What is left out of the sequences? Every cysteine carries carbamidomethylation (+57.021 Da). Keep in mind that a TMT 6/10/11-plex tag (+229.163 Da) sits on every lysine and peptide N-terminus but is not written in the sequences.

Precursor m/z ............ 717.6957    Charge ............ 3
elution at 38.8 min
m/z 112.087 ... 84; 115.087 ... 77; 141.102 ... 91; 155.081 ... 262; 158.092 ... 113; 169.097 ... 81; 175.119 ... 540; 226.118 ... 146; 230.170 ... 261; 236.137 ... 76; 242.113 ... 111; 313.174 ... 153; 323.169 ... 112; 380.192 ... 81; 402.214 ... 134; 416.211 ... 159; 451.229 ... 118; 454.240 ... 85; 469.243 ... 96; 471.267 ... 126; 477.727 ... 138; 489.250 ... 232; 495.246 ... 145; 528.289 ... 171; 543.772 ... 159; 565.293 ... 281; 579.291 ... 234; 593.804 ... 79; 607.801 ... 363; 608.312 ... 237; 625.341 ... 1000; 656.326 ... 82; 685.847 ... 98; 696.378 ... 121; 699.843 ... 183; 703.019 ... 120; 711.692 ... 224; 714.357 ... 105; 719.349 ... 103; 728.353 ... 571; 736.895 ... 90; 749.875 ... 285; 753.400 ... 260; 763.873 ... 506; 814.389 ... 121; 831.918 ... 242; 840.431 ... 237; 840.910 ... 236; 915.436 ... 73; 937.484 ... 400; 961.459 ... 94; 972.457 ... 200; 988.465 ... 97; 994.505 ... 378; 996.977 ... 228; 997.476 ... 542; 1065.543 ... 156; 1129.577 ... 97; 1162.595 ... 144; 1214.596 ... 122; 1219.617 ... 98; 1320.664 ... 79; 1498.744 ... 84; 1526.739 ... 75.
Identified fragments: 175.12 [y1 +R], 471.27 [y5], 236.14 [y5++], 528.29 [y6 +G], 625.34 [y7 +P], 313.17 [y7++], 696.38 [y8 +A], 753.40 [y9 +G], 840.43 [y10 +S], 937.48 [y11 +P], 469.24 [y11++], 994.51 [y12 +G], 1065.54 [y13 +A], 1162.60 [y14 +P], 1219.62 [y15 +G], 1320.66 [y16 +T], 831.92 [y19++ +RGE], 489.25 [b3 +SGD], 416.21 [b6++ +RGE], 495.25 [b8++ +TG], 543.77 [b9++ +P], 579.29 [b10++ +A], 1214.60 [b11 +G], 607.80 [b11++], 656.33 [b12++ +P], 699.84 [b13++ +S], 728.35 [b14++ +G], 1526.74 [b15 +A], 763.87 [b15++], 840.91 [b17++ +PG], 158.09 [y1-NH3], 454.24 [y5-NH3], 608.31 [y7-NH3], 814.39 [b6-NH3], 915.44 [b7-NH3], 972.46 [b8-NH3], 719.35 [b14-H2O++], 1498.74 [a15], 711.69 [prec-H2O+++], 141.10 [int PA-CO], 155.08 [int GP], 169.10 [int PA], 226.12 [int GPA], 242.11 [int GPS], 323.17 [int PAGP], 380.19 [int PGPAG], 451.23 [int PGPAGA], 112.09 [immonium R-NH3], 230.17 [whole tag]
Putative peptide: SGDRGETGPAGPSGAPGPAGAR
Confidence: 0.99
Modifications: only the fixed ones; Elemental formula: C85[13C]4H144N29[15N]O32; Theoretical neutral mass: 2150.0667 Da; Cleavages seen: 14 of 21; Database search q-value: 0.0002; Neutral mass: 2150.065 Da

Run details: The sample was obtained from Mus musculus. Recorded for this sample: material: primary lung fibroblasts; tmt channels: control, hypoosmotic, hyperosmotic, low temperature, high temperature (duplicates) mixed in one run. Enzymatic digestion was performed using trypsin. Tandem mass spectra were obtained on Q Exactive by means of HCD fragmentation.